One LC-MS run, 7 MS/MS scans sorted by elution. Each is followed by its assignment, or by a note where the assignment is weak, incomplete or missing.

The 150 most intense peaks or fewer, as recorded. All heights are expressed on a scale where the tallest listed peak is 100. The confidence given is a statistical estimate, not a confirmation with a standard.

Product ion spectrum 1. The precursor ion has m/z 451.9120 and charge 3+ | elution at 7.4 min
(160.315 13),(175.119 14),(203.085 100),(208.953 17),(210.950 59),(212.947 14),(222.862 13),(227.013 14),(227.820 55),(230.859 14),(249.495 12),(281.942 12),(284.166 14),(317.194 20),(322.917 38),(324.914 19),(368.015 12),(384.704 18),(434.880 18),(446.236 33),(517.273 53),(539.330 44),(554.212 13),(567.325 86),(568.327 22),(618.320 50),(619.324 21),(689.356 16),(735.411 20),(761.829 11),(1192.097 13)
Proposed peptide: LRPAEPATAEAAR with an M+1 precursor - confident
PTMs: none
Explained intensity: 48%
Fragment assignments:
m/z 175.119: y1
m/z 317.194: y3
m/z 446.236: y4
m/z 517.273: y5
m/z 618.320: y6
m/z 689.356: y7
m/z 567.325: b5
m/z 284.166: b5++
m/z 735.411: b7
m/z 384.704: y8-H2O++
m/z 539.330: a5
m/z 568.327: b5 13C
m/z 619.324: y6 13C

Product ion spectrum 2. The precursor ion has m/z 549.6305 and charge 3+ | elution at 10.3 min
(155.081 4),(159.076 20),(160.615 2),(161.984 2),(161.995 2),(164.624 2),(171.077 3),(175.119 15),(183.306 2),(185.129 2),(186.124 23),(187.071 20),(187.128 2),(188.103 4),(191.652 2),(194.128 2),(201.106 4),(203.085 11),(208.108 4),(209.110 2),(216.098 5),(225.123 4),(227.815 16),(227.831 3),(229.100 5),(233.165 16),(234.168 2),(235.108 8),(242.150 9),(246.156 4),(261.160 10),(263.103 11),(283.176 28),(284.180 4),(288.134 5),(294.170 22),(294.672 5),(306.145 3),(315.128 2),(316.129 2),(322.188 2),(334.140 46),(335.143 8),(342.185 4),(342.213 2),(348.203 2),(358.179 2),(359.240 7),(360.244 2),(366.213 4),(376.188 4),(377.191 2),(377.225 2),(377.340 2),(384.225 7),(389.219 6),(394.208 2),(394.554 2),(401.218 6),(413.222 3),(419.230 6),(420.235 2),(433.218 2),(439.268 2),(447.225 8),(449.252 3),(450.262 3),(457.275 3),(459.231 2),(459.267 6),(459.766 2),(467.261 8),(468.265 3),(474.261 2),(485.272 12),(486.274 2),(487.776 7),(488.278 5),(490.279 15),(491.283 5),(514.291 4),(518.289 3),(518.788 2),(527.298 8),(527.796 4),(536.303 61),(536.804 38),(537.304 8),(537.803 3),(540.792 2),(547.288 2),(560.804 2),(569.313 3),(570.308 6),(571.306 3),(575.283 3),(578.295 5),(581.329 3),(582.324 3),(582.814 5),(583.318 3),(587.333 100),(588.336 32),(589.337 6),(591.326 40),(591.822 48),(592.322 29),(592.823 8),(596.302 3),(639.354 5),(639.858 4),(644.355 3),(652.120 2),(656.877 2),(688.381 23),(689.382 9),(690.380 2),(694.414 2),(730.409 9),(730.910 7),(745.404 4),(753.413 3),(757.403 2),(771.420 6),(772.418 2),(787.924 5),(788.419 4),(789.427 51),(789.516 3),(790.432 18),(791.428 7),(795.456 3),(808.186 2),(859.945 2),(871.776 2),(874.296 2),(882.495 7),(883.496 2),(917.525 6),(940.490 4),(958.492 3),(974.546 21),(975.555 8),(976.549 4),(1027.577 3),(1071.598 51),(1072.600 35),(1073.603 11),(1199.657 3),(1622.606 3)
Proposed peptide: ADFLQPGKTTPMLAR with an M+1 precursor - confident
PTMs: none
Explained intensity: 83%
Fragment assignments:
m/z 175.119: y1
m/z 246.156: y2
m/z 359.240: y3
m/z 490.279: y4
m/z 587.333: y5
m/z 294.170: y5++
m/z 688.381: y6
m/z 789.427: y7
m/z 917.525: y8
m/z 459.267: y8++
m/z 974.546: y9
m/z 487.776: y9++
m/z 1071.598: y10
m/z 536.303: y10++
m/z 1199.657: y11
m/z 656.877: y12++
m/z 730.409: y13++
m/z 787.924: y14++
m/z 187.071: b2
m/z 334.140: b3
m/z 447.225: b4
m/z 575.283: b5
m/z 958.492: b9
m/z 342.213: y3-NH3
m/z 570.308: y5-NH3
m/z 771.420: y7-H2O
m/z 450.262: y8-H2O++
m/z 527.298: y10-H2O++
m/z 591.326: y11-H2O++
m/z 591.822: y11-NH3++
m/z 940.490: b9-H2O
m/z 159.076: a2
m/z 306.145: a3
m/z 419.230: a4
m/z 547.288: a5
m/z 155.081: internal PG
m/z 185.129: internal LA
m/z 186.124: internal GK
m/z 201.106: internal PM-CO
m/z 229.100: internal PM
m/z 233.165: internal FL-CO
m/z 235.108: internal DF-CO
m/z 242.150: internal LQ
m/z 261.160: internal FL
m/z 263.103: internal DF
m/z 283.176: internal PGK
m/z 342.185: internal PML
m/z 376.188: internal DFL
m/z 384.225: internal PGKT
m/z 389.219: internal FLQ
m/z 413.222: internal PMLA
m/z 485.272: internal PGKTT
m/z 486.274: internal FLQP
m/z 582.324: internal PGKTTP
m/z 187.128: internal GK 13C
m/z 234.168: internal FL-CO 13C
m/z 284.180: internal PGK 13C
m/z 294.672: y5++ 13C
m/z 335.143: b3 13C
m/z 360.244: y3 13C
m/z 377.191: internal DFL 13C
m/z 420.235: a4 13C
m/z 459.766: y8++ 13C
m/z 488.278: y9++ 13C
m/z 491.283: y4 13C
m/z 527.796: y10-H2O++ 13C
m/z 536.804: y10++ 13C
m/z 537.304: y10++ 13C2
m/z 537.803: y10++ 13C3
m/z 571.306: y5-NH3 13C
m/z 588.336: y5 13C
m/z 589.337: y5 13C2
m/z 592.322: y11-NH3++ 13C
m/z 592.823: y11-NH3++ 13C2
m/z 689.382: y6 13C
m/z 690.380: y6 13C2
m/z 730.910: y13++ 13C
m/z 772.418: y7-H2O 13C
m/z 788.419: y14++ 13C
m/z 790.432: y7 13C
m/z 791.428: y7 13C2
m/z 975.555: y9 13C
m/z 1072.600: y10 13C
m/z 1073.603: y10 13C2

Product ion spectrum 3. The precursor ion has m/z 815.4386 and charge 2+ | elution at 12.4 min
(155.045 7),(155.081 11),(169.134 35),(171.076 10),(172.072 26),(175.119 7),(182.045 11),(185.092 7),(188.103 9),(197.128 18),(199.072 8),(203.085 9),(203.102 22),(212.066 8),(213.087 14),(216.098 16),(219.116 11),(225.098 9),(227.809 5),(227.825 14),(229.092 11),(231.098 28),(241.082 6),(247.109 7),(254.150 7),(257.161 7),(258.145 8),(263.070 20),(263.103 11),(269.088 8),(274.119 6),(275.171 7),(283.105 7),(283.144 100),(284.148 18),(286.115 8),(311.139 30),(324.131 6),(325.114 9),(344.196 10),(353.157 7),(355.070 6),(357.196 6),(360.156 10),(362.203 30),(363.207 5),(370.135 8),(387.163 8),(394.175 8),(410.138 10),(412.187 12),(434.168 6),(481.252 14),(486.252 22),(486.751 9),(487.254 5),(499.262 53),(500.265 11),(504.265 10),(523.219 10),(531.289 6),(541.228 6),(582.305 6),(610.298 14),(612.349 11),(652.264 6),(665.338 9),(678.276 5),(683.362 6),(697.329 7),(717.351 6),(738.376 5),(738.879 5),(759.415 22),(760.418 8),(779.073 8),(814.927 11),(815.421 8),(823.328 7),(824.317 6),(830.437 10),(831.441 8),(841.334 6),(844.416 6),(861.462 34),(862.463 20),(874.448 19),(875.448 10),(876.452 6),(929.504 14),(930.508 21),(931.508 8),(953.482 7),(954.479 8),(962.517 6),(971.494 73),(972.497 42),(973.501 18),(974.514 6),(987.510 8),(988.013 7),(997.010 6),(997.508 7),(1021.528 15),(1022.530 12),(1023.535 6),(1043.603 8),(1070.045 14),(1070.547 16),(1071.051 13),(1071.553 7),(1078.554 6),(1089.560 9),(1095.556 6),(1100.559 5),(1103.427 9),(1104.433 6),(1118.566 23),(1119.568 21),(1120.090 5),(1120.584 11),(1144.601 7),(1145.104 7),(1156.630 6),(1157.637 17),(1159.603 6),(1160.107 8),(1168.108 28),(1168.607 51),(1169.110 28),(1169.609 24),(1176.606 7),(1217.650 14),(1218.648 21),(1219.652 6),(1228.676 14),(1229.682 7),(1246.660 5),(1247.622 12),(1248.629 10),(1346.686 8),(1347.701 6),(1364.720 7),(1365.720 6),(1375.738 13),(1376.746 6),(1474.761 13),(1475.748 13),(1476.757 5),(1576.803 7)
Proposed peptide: GPVFAN[+0.9840]IVIADEINR with an M+1 precursor - leaning; or GPVFANIVIADEINR with an M+2 precursor - doubtful
The 1 Da shift has two readings: isotope or deamidation.
Fragment assignments (top candidate):
m/z 175.119: y1
m/z 531.289: y4
m/z 717.351: y6
m/z 830.437: y7
m/z 929.504: y8
m/z 1375.738: y12
m/z 155.081: b2
m/z 254.150: b3
m/z 831.441: y7 13C
m/z 930.508: y8 13C
m/z 931.508: y8 13C2
m/z 1376.746: y12 13C

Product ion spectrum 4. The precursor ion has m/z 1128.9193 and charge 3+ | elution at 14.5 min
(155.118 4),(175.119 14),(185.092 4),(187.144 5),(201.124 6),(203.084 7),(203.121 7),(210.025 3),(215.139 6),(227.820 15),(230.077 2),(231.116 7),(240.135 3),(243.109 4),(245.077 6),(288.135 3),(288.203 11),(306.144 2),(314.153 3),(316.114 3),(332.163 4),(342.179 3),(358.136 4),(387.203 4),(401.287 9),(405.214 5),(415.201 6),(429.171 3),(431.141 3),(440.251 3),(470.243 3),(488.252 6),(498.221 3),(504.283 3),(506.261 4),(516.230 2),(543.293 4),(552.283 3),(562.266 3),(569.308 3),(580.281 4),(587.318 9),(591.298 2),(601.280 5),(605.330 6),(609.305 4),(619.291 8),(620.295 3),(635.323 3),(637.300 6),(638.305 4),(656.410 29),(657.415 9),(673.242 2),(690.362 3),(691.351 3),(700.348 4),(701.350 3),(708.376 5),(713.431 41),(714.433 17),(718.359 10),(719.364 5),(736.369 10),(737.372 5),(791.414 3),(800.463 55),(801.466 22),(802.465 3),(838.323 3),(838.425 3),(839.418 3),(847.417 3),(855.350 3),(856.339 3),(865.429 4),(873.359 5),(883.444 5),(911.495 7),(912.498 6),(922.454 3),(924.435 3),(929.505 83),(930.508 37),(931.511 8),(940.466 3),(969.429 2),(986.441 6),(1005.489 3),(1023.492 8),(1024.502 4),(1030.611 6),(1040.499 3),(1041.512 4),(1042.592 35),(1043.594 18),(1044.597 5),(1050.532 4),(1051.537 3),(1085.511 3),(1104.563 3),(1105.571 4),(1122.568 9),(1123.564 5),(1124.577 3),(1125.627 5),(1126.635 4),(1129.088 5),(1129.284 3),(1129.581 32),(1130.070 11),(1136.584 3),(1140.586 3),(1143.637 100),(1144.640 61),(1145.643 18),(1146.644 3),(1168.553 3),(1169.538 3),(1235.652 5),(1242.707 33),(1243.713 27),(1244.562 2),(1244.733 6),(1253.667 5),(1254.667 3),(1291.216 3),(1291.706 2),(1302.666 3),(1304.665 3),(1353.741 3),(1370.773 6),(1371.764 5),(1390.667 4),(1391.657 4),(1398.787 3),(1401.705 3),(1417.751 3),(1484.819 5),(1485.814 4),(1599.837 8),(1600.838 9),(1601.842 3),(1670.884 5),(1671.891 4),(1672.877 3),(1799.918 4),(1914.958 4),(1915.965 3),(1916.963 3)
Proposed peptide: VM[+15.9949]TTFGVFGTVLSIDEADNQVTIESGPGTILR with an M+1 precursor - fairly confident
PTMs: oxidation on M2
Explained intensity: 65%
Fragment assignments:
m/z 175.119: y1
m/z 288.203: y2
m/z 401.287: y3
m/z 656.410: y6
m/z 713.431: y7
m/z 800.463: y8
m/z 929.505: y9
m/z 1042.592: y10
m/z 1143.637: y11
m/z 1242.707: y12
m/z 1370.773: y13
m/z 1484.819: y14
m/z 1599.837: y15
m/z 1670.884: y16
m/z 1799.918: y17
m/z 1914.958: y18
m/z 911.495: y9-H2O
m/z 1125.627: y11-H2O
m/z 1353.741: y13-NH3
m/z 791.414: y15-H2O++
m/z 1105.571: y21-H2O++
m/z 1122.568: prec-H2O+++
m/z 187.144: internal TI-CO
m/z 201.124: internal TV
m/z 215.139: internal TI
m/z 230.077: internal DN
m/z 243.109: internal NQ
m/z 245.077: internal DE
m/z 288.135: internal TFG-H2O
m/z 306.144: internal TFG
m/z 316.114: internal DEA
m/z 342.179: internal NQV
m/z 358.136: internal DNQ
m/z 405.214: internal TFGV
m/z 429.171: internal ADNQ
m/z 431.141: internal DEAD
m/z 657.415: y6 13C
m/z 714.433: y7 13C
m/z 801.466: y8 13C
m/z 802.465: y8 13C2
m/z 912.498: y9-H2O 13C
m/z 930.508: y9 13C
m/z 931.511: y9 13C2
m/z 1043.594: y10 13C
m/z 1044.597: y10 13C2
m/z 1126.635: y11-H2O 13C
m/z 1144.640: y11 13C
m/z 1145.643: y11 13C2
m/z 1146.644: y11 13C3
m/z 1243.713: y12 13C
m/z 1485.814: y14 13C
m/z 1600.838: y15 13C
m/z 1601.842: y15 13C2
m/z 1671.891: y16 13C
m/z 1915.965: y18 13C
m/z 1916.963: y18 13C2

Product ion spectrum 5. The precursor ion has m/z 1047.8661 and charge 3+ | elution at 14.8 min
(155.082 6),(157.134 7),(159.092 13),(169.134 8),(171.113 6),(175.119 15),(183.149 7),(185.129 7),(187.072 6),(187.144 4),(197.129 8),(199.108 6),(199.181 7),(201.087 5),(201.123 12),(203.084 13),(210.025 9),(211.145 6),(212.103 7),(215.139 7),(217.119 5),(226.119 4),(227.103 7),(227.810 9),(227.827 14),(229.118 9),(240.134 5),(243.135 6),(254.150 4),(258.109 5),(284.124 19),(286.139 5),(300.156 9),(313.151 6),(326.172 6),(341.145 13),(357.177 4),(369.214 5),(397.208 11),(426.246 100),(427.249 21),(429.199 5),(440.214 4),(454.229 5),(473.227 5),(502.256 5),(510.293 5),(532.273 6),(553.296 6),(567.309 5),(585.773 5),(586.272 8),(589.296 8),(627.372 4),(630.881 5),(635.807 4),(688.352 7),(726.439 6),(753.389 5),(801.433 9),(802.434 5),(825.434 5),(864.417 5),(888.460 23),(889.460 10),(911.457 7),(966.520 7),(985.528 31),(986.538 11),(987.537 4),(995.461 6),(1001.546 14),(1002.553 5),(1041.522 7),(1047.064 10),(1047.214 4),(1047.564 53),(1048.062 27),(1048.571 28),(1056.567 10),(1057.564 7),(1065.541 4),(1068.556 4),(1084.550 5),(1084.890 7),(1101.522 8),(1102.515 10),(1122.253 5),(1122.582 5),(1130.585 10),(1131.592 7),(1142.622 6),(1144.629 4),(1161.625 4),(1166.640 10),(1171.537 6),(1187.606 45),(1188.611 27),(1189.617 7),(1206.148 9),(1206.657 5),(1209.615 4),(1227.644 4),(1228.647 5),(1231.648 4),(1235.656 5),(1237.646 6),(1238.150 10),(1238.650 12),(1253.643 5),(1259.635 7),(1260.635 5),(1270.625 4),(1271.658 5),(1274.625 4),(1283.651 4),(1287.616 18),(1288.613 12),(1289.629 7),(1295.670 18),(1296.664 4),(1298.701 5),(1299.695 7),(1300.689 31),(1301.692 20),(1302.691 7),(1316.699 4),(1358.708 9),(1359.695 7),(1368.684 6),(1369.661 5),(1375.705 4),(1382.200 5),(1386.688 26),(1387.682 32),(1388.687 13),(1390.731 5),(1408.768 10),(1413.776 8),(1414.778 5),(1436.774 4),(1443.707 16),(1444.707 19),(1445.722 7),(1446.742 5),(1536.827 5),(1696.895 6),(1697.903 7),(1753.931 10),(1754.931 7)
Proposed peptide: ESSDGRENLLSVVGPGEIIGELSLFDPGPR with an M+2 precursor - fairly confident
PTMs: none
Explained intensity: 47%
Fragment assignments:
m/z 175.119: y1
m/z 426.246: y4
m/z 801.433: y7
m/z 888.460: y8
m/z 1001.546: y9
m/z 1130.585: y10
m/z 1187.606: y11
m/z 1300.689: y12
m/z 1413.776: y13
m/z 1696.895: y16
m/z 1753.931: y17
m/z 1101.522: b10
m/z 1287.616: b12
m/z 1386.688: b13
m/z 1443.707: b14
m/z 1283.651: y12-NH3
m/z 1171.537: b11-NH3
m/z 585.773: b11-H2O++
m/z 586.272: b11-NH3++
m/z 635.807: b12-NH3++
m/z 1368.684: b13-H2O
m/z 1369.661: b13-NH3
m/z 911.457: b18-H2O++
m/z 1041.522: prec-NH3+++
m/z 212.103: internal GPG
m/z 254.150: internal VGP
m/z 284.124: internal PGE
m/z 300.156: internal GEI
m/z 341.145: internal GPGE
m/z 357.177: internal ENL
m/z 397.208: internal PGEI
m/z 510.293: internal PGEII
m/z 427.249: y4 13C
m/z 802.434: y7 13C
m/z 889.460: y8 13C
m/z 1002.553: y9 13C
m/z 1131.592: y10 13C
m/z 1188.611: y11 13C
m/z 1189.617: y11 13C2
m/z 1288.613: b12 13C
m/z 1301.692: y12 13C
m/z 1302.691: y12 13C2
m/z 1387.682: b13 13C
m/z 1388.687: b13 13C2
m/z 1414.778: y13 13C
m/z 1444.707: b14 13C
m/z 1445.722: b14 13C2
m/z 1697.903: y16 13C
m/z 1754.931: y17 13C

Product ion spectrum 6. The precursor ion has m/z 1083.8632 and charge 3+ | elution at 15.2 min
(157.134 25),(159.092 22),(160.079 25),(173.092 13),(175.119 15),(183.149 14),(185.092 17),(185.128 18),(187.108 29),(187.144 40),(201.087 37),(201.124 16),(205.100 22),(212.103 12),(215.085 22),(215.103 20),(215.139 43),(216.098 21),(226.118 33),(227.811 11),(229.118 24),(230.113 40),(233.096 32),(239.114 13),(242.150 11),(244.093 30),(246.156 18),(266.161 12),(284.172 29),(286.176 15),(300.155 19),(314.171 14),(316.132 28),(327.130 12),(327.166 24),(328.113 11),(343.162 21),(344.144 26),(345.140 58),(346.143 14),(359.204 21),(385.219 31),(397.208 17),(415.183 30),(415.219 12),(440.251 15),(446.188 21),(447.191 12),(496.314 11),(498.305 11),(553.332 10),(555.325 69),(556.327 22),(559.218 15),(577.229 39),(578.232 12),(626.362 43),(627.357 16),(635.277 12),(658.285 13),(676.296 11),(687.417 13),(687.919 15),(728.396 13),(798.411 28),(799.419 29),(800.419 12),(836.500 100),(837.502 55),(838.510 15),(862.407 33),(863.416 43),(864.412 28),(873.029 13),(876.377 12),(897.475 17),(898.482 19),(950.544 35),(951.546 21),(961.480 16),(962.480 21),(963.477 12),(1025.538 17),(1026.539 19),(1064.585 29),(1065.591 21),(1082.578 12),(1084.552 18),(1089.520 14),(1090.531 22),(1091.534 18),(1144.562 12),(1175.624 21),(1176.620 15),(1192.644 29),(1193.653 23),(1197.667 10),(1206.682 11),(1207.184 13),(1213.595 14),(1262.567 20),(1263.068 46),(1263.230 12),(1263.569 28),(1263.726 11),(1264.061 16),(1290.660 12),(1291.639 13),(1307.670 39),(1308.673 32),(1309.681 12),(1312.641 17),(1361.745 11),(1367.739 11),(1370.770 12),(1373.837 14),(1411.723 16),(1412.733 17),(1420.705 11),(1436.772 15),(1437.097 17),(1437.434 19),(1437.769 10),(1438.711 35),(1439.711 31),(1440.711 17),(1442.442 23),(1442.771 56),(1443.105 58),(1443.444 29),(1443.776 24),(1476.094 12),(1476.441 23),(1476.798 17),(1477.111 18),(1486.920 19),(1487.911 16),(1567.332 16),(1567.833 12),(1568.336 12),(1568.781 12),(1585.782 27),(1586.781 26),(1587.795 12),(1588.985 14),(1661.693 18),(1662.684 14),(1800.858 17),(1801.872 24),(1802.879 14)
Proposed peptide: GGIDPDKTLWEVVSDGLDFIQ[+0.9840]VGAVEM[+15.9949]PSR with an M+2 precursor - tentative; or GGIDPDKTLWEVVSDGLDFIQVGAVEM[+15.9949]PSR with an M+3 precursor - doubtful
The 1 Da shift has two readings: isotope or deamidation.
Fragment assignments (top candidate):
m/z 175.119: y1
m/z 359.204: y3
m/z 635.277: y5
m/z 862.407: y8
m/z 961.480: y9
m/z 1090.531: y10
m/z 343.162: b4
m/z 897.475: b9
m/z 798.411: y8-CH4SO
m/z 1213.595: b23-NH3++
m/z 159.092: imm(W)
m/z 799.419: y8-CH4SO 13C
m/z 800.419: y8-CH4SO 13C2
m/z 863.416: y8 13C
m/z 864.412: y8 13C2
m/z 898.482: b9 13C
m/z 962.480: y9 13C
m/z 963.477: y9 13C2
m/z 1091.534: y10 13C

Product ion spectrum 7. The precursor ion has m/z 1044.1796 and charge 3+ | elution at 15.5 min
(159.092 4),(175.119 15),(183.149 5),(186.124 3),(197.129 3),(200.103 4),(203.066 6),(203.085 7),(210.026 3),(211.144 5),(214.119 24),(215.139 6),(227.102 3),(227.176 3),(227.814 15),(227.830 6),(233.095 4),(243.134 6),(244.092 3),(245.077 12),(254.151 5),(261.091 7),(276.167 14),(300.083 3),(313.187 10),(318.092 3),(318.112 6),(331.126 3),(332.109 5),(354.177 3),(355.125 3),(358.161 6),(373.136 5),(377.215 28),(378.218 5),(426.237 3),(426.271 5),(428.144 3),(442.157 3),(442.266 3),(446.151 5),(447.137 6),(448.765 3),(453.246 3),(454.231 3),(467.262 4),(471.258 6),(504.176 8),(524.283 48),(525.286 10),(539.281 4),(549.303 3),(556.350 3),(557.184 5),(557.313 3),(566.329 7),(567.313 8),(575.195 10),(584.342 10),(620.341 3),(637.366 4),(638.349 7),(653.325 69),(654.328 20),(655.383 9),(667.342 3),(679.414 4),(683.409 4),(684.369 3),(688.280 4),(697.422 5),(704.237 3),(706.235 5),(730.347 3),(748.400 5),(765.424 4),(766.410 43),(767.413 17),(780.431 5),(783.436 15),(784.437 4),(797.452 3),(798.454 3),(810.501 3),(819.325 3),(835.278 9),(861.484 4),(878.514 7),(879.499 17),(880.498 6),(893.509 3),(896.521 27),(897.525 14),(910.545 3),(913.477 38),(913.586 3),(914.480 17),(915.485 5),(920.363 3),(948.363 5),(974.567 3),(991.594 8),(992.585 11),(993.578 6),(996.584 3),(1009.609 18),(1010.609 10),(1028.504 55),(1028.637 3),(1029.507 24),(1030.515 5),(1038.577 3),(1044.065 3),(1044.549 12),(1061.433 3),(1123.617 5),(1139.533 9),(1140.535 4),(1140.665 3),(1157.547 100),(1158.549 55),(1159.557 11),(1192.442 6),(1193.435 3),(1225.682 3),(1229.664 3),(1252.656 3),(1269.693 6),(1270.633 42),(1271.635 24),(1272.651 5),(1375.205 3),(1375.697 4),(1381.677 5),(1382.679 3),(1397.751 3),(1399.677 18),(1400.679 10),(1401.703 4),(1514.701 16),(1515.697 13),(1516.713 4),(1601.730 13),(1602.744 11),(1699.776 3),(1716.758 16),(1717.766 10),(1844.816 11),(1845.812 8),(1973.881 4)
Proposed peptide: VNVGTLAQLIM[+15.9949]EGADSDEIEDFIEFTTR with an M+1 precursor - confident
PTMs: oxidation on M11
Explained intensity: 78%
Fragment assignments:
m/z 175.119: y1
m/z 276.167: y2
m/z 377.215: y3
m/z 524.283: y4
m/z 653.325: y5
m/z 766.410: y6
m/z 913.477: y7
m/z 1028.504: y8
m/z 1157.547: y9
m/z 1270.633: y10
m/z 1399.677: y11
m/z 1514.701: y12
m/z 1601.730: y13
m/z 1716.758: y14
m/z 1844.816: y16
m/z 214.119: b2
m/z 313.187: b3
m/z 471.258: b5
m/z 584.342: b6
m/z 655.383: b7
m/z 783.436: b8
m/z 896.521: b9
m/z 1009.609: b10
m/z 748.400: y6-H2O
m/z 1139.533: y9-H2O
m/z 1381.677: y11-H2O
m/z 453.246: b5-H2O
m/z 454.231: b5-NH3
m/z 566.329: b6-H2O
m/z 567.313: b6-NH3
m/z 637.366: b7-H2O
m/z 638.349: b7-NH3
m/z 765.424: b8-H2O
m/z 878.514: b9-H2O
m/z 879.499: b9-NH3
m/z 991.594: b10-H2O
m/z 992.585: b10-NH3
m/z 186.124: a2
m/z 556.350: a6
m/z 197.129: internal TL-H2O
m/z 200.103: internal AQ
m/z 203.066: internal DS
m/z 215.139: internal TL
m/z 227.176: internal LI
m/z 243.134: internal EI
m/z 244.092: internal GAD
m/z 245.077: internal DE
m/z 300.083: internal DSD-H2O
m/z 318.092: internal DSD
m/z 331.126: internal GADS
m/z 332.109: internal SDE
m/z 358.161: internal DEI
m/z 373.136: internal EGAD
m/z 426.271: internal LAQL
m/z 447.137: internal DSDE
m/z 378.218: y3 13C
m/z 525.286: y4 13C
m/z 654.328: y5 13C
m/z 767.413: y6 13C
m/z 784.437: b8 13C
m/z 880.498: b9-NH3 13C
m/z 897.525: b9 13C
m/z 914.480: y7 13C
m/z 915.485: y7 13C2
m/z 1010.609: b10 13C
m/z 1029.507: y8 13C
m/z 1030.515: y8 13C2
m/z 1140.535: y9-H2O 13C
m/z 1158.549: y9 13C
m/z 1159.557: y9 13C2
m/z 1271.635: y10 13C
m/z 1382.679: y11-H2O 13C
m/z 1400.679: y11 13C
m/z 1515.697: y12 13C
m/z 1516.713: y12 13C2
m/z 1602.744: y13 13C
m/z 1717.766: y14 13C
m/z 1845.812: y16 13C

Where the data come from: Colonies lysed in urea or SDS loading buffer with heat, short SDS-PAGE stacking into one band, in-gel trypsin digestion, desalting; nanoLC C18 20-min gradient, Orbitrap Exploris 240 positive mode DDA. Recorded for this sample: material: bacterial colonies isolated from retail chicken meat; medium: selective agar, microaerobic, 37 °C; extract: whole-cell lysate, in-gel trypsin digest. Digestion: trypsin. The data come from Orbitrap Exploris 240.